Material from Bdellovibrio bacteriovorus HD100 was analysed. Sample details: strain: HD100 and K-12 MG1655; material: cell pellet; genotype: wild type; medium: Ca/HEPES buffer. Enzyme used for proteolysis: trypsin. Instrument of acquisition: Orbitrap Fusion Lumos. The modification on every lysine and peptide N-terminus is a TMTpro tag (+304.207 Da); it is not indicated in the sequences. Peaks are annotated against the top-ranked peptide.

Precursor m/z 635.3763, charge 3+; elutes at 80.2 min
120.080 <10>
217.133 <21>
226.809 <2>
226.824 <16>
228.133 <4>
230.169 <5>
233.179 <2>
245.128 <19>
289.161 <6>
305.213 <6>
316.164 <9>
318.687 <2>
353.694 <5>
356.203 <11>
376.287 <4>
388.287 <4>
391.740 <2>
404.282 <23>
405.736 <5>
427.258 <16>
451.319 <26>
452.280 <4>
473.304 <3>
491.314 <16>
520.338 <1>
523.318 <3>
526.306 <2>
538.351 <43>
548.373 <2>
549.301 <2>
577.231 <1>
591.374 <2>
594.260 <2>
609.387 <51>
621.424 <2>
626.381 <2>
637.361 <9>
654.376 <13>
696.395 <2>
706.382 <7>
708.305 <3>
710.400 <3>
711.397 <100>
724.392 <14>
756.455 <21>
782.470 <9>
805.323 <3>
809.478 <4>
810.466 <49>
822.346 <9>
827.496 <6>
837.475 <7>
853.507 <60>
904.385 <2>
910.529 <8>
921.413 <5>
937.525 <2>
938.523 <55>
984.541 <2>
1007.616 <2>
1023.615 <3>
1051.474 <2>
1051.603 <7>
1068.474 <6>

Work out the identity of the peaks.
451.319,y1 +K
538.351,y2 +S
609.387,y3 +A
756.455,y4 +F
853.507,y5 +P
427.258,y5++
404.282,b1 +V
491.314,b2 +S
654.376,b3 +Y
711.397,b4 +G
810.466,b5 +V
938.523,b6 +Q
1051.603,b7 +I
520.338,y2-H2O
591.374,y3-H2O
473.304,b2-H2O
376.287,a1
626.381,a3
782.470,a5
910.529,a6
1023.615,a7
217.133,internal PF-CO
228.133,internal VQ
245.128,internal PF
316.164,internal PFA
120.080,imm. F
305.213,tag ion

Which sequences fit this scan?
VSYGVQIPFASK
Reliability: 0.99

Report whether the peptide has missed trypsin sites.
No.

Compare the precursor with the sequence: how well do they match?
Calculated m/z 635.3761 implies an error of +0.3 ppm.

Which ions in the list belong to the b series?
b1, b2, b3, b4, b5, b6 and b7.

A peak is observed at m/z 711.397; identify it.
Ion b4 is the peak at m/z 711.397: the first 4 residues (VSYG), charge 1+.